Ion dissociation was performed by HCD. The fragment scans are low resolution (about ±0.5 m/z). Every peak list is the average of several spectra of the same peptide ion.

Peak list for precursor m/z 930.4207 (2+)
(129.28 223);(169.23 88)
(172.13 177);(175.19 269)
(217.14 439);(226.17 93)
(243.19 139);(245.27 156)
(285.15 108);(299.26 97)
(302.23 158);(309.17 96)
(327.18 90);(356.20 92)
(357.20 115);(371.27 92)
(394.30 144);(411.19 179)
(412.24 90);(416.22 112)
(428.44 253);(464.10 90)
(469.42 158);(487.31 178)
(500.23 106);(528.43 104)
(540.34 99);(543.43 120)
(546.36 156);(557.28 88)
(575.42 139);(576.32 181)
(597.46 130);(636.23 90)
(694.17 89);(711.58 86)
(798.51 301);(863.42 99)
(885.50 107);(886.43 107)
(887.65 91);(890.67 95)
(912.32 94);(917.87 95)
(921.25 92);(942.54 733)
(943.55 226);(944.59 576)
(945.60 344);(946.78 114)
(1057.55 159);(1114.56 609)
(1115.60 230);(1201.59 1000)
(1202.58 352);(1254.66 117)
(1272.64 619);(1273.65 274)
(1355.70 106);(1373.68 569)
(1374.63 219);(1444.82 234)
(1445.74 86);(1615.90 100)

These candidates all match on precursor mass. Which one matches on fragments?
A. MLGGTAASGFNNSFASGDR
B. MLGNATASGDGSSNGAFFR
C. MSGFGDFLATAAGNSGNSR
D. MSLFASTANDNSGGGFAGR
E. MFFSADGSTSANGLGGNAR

It's B: MLGNATASGDGSSNGAFFR.

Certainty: 99%
Ion assignments:
- y1, 175.19
- a2, 217.14
- b2, 245.27
- b3, 302.23
- b4, 416.22
- y3, 469.42
- b5, 487.31
- y4, 540.34
- y5, 597.46
- y6, 711.58
- y7, 798.51
- y8, 885.50
- y9, 942.54
- y9 M+1, 943.55
- y10, 1057.55
- y11, 1114.56
- y11 M+1, 1115.60
- y12, 1201.59
- y12 M+1, 1202.58
- y13-H2O, 1254.66
- y13, 1272.64
- y13 M+1, 1273.65
- y14-H2O, 1355.70
- y14, 1373.68
- y15, 1444.82
- y15 M+1, 1445.74
- y17, 1615.90